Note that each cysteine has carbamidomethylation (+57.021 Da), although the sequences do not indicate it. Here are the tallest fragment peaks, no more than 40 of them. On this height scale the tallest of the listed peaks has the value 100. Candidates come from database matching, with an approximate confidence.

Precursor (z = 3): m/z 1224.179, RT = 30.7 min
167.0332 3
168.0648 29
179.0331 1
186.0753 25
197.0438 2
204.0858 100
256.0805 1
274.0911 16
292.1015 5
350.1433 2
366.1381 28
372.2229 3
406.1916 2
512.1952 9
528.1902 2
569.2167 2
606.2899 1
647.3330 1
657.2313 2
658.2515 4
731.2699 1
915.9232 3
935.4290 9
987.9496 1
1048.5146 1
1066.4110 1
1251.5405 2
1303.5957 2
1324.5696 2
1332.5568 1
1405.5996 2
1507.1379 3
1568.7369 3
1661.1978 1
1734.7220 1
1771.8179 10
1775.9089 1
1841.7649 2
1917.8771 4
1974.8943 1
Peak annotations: ox HexNAc-2H2O 168.0648, ox HexNAc-H2O 186.0753, ox HexNAc 204.0858, ox NeuAc-H2O 274.0911, ox NeuAc 292.1015, ox HexHexNAc 366.1381, ox HexHexNAcFuc 512.1952, ox Hex2HexNAc 528.1902, y5+ 606.2899, ox HexHexNAcNeuAc 657.2313, y8+ 935.4290, Y2++ 987.9496, y9+ 1048.5146, b13-NH3+ 1405.5996, Y0+ 1568.7369, Y1+ 1771.8179, Y1+Fuc+ 1917.8771, Y2+ 1974.8943
Plausible peptides:
1. AFN[Glycan:HexNAc5Hex4Fuc1NeuAc1]STLPTMAQMEK as its M+1 isotope (confidence 0.90)
Mods: an N-glycan of composition HexNAc5Hex4Fuc1NeuAc1 on N3; Explained intensity: 86%; Cleavages seen: 3 of 13; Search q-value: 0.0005; Precursor neutral mass: 3669.515 Da (M+1 peak); Order not fixed by the main ion series: A1-T5, P7-M9, A10-K14

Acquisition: Peptides were generated by digestion with trypsin. Fragmentation = HCD.